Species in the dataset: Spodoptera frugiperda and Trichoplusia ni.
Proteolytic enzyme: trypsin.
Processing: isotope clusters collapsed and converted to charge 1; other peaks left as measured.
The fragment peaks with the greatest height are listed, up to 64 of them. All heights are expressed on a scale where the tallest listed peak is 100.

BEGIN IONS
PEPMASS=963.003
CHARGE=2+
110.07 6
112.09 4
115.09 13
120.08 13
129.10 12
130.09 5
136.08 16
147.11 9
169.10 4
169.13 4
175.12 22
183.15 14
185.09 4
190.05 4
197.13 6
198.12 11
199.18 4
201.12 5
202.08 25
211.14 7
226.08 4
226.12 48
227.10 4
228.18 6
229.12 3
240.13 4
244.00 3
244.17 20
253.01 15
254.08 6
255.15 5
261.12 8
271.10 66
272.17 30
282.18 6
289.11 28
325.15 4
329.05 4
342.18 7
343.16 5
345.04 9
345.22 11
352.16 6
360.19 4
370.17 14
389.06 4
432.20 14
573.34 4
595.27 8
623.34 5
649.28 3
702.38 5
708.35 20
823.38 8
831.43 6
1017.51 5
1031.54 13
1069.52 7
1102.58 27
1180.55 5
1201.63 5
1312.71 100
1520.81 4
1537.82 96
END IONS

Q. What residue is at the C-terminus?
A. Arginine, symbol R.

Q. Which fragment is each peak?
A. 175.12 -> y1 +R | 345.22 -> y3 +GI | 573.34 -> y5 +VE | 702.38 -> y6 +E | 831.43 -> y7 +E | 1031.54 -> y9 +SL | 1102.58 -> y10 +A | 1312.71 -> y12 +PI | 1537.82 -> y14 +PQ | 202.08 -> b2 +SN | 289.11 -> b3 +S | 1520.81 -> y14-NH3 | 271.10 -> b3-H2O | 370.17 -> b4-H2O | 261.12 -> a3 | 169.13 -> int VP-CO | 183.15 -> int PI-CO | 197.13 -> int VP | 198.12 -> int PQ-CO | 201.12 -> int SL | 211.14 -> int PI | 226.12 -> int PQ | 229.12 -> int EV | 282.18 -> int PIA | 112.09 -> imm R-NH3

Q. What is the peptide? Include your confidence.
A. SNSVPQPIASLEEVEGIR
Est. probability: 0.99

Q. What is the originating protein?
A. SFRICE_023212 (SFRICE_023212, A0A2H1WEK9, Spodoptera frugiperda), residues 472 to 489 (shared; other genes: 2).

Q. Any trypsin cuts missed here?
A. Missed cleavages: none.